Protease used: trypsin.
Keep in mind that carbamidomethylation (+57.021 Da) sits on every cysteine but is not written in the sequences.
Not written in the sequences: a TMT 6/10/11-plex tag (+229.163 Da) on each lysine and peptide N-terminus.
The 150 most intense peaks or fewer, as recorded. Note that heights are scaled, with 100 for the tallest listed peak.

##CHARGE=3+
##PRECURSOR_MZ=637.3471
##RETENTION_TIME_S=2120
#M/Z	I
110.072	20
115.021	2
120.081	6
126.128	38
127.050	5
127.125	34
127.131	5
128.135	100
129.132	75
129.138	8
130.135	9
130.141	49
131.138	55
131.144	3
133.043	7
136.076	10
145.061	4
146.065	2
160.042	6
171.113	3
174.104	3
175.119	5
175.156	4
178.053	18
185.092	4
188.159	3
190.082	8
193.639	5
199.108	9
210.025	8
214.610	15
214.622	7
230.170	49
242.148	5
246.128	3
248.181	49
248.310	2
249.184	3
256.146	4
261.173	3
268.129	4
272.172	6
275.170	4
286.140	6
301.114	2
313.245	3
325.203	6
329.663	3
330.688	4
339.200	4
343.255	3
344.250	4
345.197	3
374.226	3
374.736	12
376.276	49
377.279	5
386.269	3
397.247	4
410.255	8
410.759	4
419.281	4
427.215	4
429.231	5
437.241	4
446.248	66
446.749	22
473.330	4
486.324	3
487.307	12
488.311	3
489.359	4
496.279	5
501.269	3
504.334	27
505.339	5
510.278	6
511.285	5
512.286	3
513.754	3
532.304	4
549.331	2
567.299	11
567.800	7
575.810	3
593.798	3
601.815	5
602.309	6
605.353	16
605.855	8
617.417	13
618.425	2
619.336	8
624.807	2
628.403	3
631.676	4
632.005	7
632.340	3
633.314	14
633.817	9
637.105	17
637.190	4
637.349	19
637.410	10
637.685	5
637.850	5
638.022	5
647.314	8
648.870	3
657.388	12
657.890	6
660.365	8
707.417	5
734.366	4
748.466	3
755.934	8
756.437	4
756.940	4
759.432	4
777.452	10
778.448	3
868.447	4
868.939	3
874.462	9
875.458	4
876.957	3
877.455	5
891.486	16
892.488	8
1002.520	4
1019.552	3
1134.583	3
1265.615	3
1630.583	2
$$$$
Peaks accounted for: y1 (376.276); y2 (504.334); y3 (617.417); y4 (777.452); y7 (1134.583); b1 (386.269); b1 2+ (193.639); b2 (549.331); b2 2+ (275.170); b3 2+ (339.200); b5 (891.486); b5 2+ (446.248); b6 (1019.552); b6 2+ (510.278); b7 2+ (567.299); b8 2+ (647.314); y2-H2O (486.324); y2-NH3 (487.307); b2-NH3 (532.304); b3-NH3 (660.365); b3-NH3 2+ (330.688); b4-NH3 (759.432); b5-NH3 (874.462); b5-H2O 2+ (437.241); b6-NH3 (1002.520); b6-H2O 2+ (501.269); precursor-NH3 3+ (631.676); precursor 3+ (637.349); imm(C(cam)) (133.043); imm(Y) (136.076); whole tag (230.170); tag reporter (126.128); tag reporter (127.125); tag reporter (127.131); tag reporter (128.135); tag reporter (129.132); tag reporter (129.138); tag reporter (130.135); tag reporter (130.141); tag reporter (131.138); tag reporter (131.144); y1 13C (377.279); b5 2+ 13C (446.749); y2-NH3 13C (488.311); y2 13C (505.339); b7 2+ 13C (567.800); y3 13C (618.425); precursor-NH3 3+ 13C (632.005); precursor-NH3 3+ 13C2 (632.340); precursor 3+ 13C (637.685); precursor 3+ 13C2 (638.022); y4 13C (778.448); b5-NH3 13C (875.458); b5 13C (892.488)
Ranking: {"RYQVDQNCLQK": "99%"}
Modified residues: only the fixed ones
Chemical formula: C76[13C]8H138N22[15N]2O24S
Theoretical neutral mass: 1909.0246 Da
Mass error: -2.7 ppm
Backbone bonds with an ion: 10 of 10
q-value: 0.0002
Precursor neutral mass: 1909.019 Da